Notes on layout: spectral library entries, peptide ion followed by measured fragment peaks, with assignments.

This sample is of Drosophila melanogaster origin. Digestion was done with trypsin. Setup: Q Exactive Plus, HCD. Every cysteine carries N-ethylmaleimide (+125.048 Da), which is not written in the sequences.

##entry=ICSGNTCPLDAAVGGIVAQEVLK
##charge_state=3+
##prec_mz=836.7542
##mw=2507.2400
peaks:
175.119 , 67; 183.149 , 43
201.069 , 50; 214.119 , 47 "int(VGG)"
227.103 , 44; 228.135 , 63 "int(AVG)"
258.109 , 82 "int(QE)"; 260.197 , 102 "y2"
272.172 , 43; 276.168 , 53
299.171 , 57 "int(VAQ)"; 299.208 , 59
314.153 , 74 "a2"; 326.171 , 337 "int(PLD)"
329.146 , 45 "int(AQE)"; 342.148 , 80 "b2"
349.118 , 68; 357.177 , 52 "int(QEV)"
359.265 , 50 "y3"; 397.208 , 103 "int(PLDA)"
428.215 , 71 "int(VAQE)"; 468.244 , 45 "int(PLDAA)"
488.309 , 101 "y4"; 513.706 , 49
527.282 , 44; 554.229 , 94 "int(CPLD)"
603.274 , 95; 616.367 , 142 "y5"
618.756 , 95; 619.252 , 102
627.761 , 180; 655.275 , 43
663.279 , 183; 687.404 , 408 "y6"
698.797 , 92; 701.291 , 86 "b6"
716.359 , 48; 754.408 , 59
786.473 , 564 "y7"; 805.347 , 47
826.989 , 43; 841.459 , 43
873.454 , 92; 893.462 , 45
899.556 , 111 "y8"; 901.435 , 101
911.339 , 97 "b7-H2O"; 912.325 , 139 "b7-NH3"
929.349 , 161 "b7"; 956.577 , 376 "y9"
1013.599 , 999 "y10"; 1016.021 , 67
1037.517 , 45; 1038.008 , 68
1051.541 , 93; 1112.669 , 233 "y11"
1158.581 , 52; 1183.709 , 70 "y12"
1254.514 , 150 "b10"; 1325.550 , 91 "b11"
1378.575 , 63 "b12-H2O"; 1379.570 , 97 "b12-NH3"
1396.588 , 150 "b12"; 1609.703 , 62 "b15"
$$$$
Estimated confidence: 0.99

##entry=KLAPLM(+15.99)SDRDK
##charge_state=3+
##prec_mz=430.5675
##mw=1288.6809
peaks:
91.058 , 105; 97.170 , 61
98.985 , 239; 101.108 , 79 "a1"
110.072 , 56; 112.076 , 65
128.071 , 48; 129.102 , 990 "y1-H2O"
130.086 , 132 "y1-NH3"; 141.066 , 82
141.102 , 52; 147.113 , 259 "y1"
155.118 , 49; 157.134 , 53
159.077 , 78; 167.056 , 191
171.113 , 95; 175.119 , 90
185.165 , 158; 187.072 , 70
197.165 , 86; 203.128 , 153
208.953 , 196; 210.950 , 71
213.160 , 101; 216.134 , 67
226.119 , 108; 234.145 , 148
251.150 , 65; 260.197 , 95
296.197 , 48 "b3-NH3"; 313.223 , 57 "b3"
320.919 , 58; 331.174 , 58
342.018 , 47; 344.976 , 70
359.029 , 343; 360.029 , 999
361.026 , 549; 395.194 , 55
400.256 , 115; 403.560 , 148
409.235 , 100 "precursor-CH4SO^3"; 410.277 , 63 "b4"
412.256 , 50; 412.729 , 97
413.679 , 55; 415.037 , 73
416.185 , 58; 424.892 , 281 "precursor-NH3^3"
428.250 , 102; 457.240 , 146 "y8-CH4SO^2"
480.735 , 48; 489.240 , 383 "y8^2"
493.260 , 49; 506.334 , 57 "b5-NH3"
523.361 , 117 "b5"; 524.759 , 400 "y9^2"
581.301 , 201 "y10^2"; 620.300 , 198 "y5"
646.378 , 184; 759.460 , 53
767.336 , 70 "y6"; 977.472 , 49 "y8"
$$$$
Estimated confidence: 0.99

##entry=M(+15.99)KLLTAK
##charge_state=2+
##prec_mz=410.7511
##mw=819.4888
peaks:
63.888 , 80; 63.890 , 145
70.066 , 77; 72.082 , 63
74.061 , 259 "imm. T"; 84.045 , 28
84.081 , 345 "imm. K-NH3"; 86.061 , 63
86.097 , 622 "imm. L/I"; 88.040 , 25
97.170 , 55; 101.071 , 26
101.108 , 55 "imm. K"; 120.048 , 35 "a1"
129.102 , 974 "y1-H2O"; 129.108 , 25
130.086 , 322 "y1-NH3"; 130.091 , 29
131.118 , 135; 139.087 , 32
141.102 , 55; 147.113 , 590 "y1"
167.082 , 47; 184.108 , 111
200.140 , 80 "y2-H2O"; 212.140 , 251 "b2-CH4SO"
218.150 , 356 "y2"; 225.124 , 38
227.176 , 27 "int(LL)"; 242.150 , 44
276.138 , 145 "b2"; 319.198 , 195 "y3"
325.224 , 39 "b3-CH4SO"; 327.713 , 51
334.721 , 35; 335.709 , 73
356.223 , 151; 365.240 , 33
369.232 , 46; 370.239 , 273
371.211 , 36 "b3-H2O"; 378.753 , 999 "precursor-CH4SO^2"
389.223 , 92 "b3"; 401.746 , 111 "precursor-H2O^2"
402.242 , 35 "precursor-NH3^2"; 414.270 , 35 "y4-H2O"
432.282 , 195 "y4"; 459.750 , 30
495.268 , 84; 502.305 , 34 "b4"
527.356 , 40 "y5-H2O"; 545.366 , 503 "y5"
550.784 , 69; 555.350 , 35
559.297 , 30; 561.306 , 26
575.361 , 26 "a5"; 592.382 , 27
603.355 , 38 "b5"; 654.415 , 34
673.460 , 81 "y6"; 674.392 , 50 "b6"
683.443 , 70; 744.641 , 34
$$$$
Estimated confidence: 0.99